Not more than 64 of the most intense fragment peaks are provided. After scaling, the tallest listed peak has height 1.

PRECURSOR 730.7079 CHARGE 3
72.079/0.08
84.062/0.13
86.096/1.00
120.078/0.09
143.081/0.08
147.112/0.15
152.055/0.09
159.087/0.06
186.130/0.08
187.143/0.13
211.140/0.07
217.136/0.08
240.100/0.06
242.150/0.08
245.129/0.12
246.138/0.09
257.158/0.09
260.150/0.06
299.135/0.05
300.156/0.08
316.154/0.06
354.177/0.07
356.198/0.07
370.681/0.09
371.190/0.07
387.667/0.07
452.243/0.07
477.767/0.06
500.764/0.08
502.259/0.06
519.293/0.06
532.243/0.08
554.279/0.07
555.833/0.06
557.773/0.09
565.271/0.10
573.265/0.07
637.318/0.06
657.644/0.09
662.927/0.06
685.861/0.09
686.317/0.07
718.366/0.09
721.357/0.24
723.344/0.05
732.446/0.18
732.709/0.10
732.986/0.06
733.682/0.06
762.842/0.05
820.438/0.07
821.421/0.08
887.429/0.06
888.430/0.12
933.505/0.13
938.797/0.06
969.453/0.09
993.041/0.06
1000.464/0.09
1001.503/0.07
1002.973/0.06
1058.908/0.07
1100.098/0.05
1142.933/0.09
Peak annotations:
ion	m/z
y1	147.112
y4	519.293
y4 2+	260.150
y6	721.357
y7	820.438
y8	933.505
b2	245.129
b5	532.243
b8	887.429
y14-NH3 2+	821.421
a2	217.136
internal-QIE	371.190
immonium V	72.079
immonium L/I	86.096
Best hit: MLEASLNQIEQLVSDLMQK 0.45; else MLEASLNQLEQLVSDLMQK 0.45
Measured neutral mass: 2189.102 Da

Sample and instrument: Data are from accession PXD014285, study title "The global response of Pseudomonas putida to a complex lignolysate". Organism(s): Pseudomonas putida KT2440. Sample details: strain: KT2440; material: cell pellet; time: 10 hours. The digest was prepared with trypsin. Tandem mass spectra were obtained on 6550 iFunnel Q-TOF LC/MS.